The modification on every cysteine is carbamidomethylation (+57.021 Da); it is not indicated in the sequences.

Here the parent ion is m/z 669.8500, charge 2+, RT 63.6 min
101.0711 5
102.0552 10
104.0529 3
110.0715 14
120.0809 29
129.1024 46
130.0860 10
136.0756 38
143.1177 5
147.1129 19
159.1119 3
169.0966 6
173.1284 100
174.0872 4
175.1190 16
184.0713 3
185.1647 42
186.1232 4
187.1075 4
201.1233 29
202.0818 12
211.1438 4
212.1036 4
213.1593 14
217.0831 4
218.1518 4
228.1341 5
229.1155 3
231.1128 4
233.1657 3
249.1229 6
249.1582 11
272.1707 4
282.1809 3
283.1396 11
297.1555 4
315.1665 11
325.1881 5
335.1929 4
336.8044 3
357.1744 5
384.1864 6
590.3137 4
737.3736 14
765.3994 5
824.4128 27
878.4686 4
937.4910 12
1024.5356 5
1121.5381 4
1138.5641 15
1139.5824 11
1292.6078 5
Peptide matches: {"SINSLSFDNTLK": 0.99}
PTMs: none
Elemental formula: C58H95N15O21
Monoisotopic mass: 1337.6827 Da
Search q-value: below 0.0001
From protein: ATP synthase F0 subunit 8 (atp8, G9FIQ4)
Position in protein: 94-105
Species: Phaeocystis antarctica
Neutral mass: 1337.685 Da
Marked peaks: {"147.1129": "y1", "590.3137": "y5", "737.3736": "y6", "824.4128": "y7", "937.4910": "y8", "1024.5356": "y9", "1138.5641": "y10", "201.1233": "b2", "315.1665": "b3", "129.1024": "y1-H2O", "130.0860": "y1-NH3", "1121.5381": "y10-NH3", "297.1555": "b3-H2O", "384.1864": "b4-H2O", "173.1284": "a2", "174.0872": "int NS-CO", "184.0713": "int NS-H2O", "202.0818": "int NS", "228.1341": "int IN", "120.0809": "imm(F)"}

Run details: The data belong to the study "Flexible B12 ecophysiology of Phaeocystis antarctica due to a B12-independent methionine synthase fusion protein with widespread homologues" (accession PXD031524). Sample source (organism): Phaeocystis antarctica. Proteins were digested with trypsin. Spectrometer: Q Exactive.